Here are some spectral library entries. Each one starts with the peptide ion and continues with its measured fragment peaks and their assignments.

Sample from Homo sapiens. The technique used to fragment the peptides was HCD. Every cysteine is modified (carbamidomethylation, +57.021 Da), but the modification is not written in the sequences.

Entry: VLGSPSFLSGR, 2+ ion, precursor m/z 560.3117
120.081	2	imm(F)
129.102	13	?
130.086	6	?
136.076	4	?
143.118	3	internal LG-CO
145.061	3	internal GS
147.113	10	?
157.098	3	internal SP-CO
157.134	3	?
159.092	4	?
171.113	4	internal LG
173.129	3	internal LS-CO
175.119	10	y1
185.092	6	internal SP
185.129	8	?
185.165	51	a2
187.145	2	?
197.129	3	?
199.181	3	?
201.124	2	internal LS
212.103	2	?
213.160	26	b2
215.139	5	?
227.176	6	?
242.187	3	a3
254.150	2	?
258.145	5	internal LGS
260.197	10	?
270.182	10	b3
272.176	6	?
285.136	3	?
298.141	3	?
300.171	4	?
312.192	2	?
314.150	2	internal PSF-H2O
314.171	9	?
316.150	2	?
319.173	6	y3
332.161	4	internal PSF
339.204	2	b4-H2O
357.213	3	b4
382.209	13	y7(2+)
416.721	4	y8-H2O(2+)
432.257	6	y4
445.231	2	y9-H2O(2+)
445.244	2	internal PSFL
458.204	2	?
573.315	5	?
578.322	3	?
579.326	9	y5
666.358	18	y6
676.340	2	?
733.347	2	?
745.401	3	y7-H2O
746.388	4	y7-NH3
763.411	61	y7
850.444	9	y8
877.456	3	?
889.455	8	y9-H2O
890.440	2	y9-NH3
903.450	6	?
907.464	100	y9
1004.505	2	?
1020.550	13	y10
Chance of being right: 99%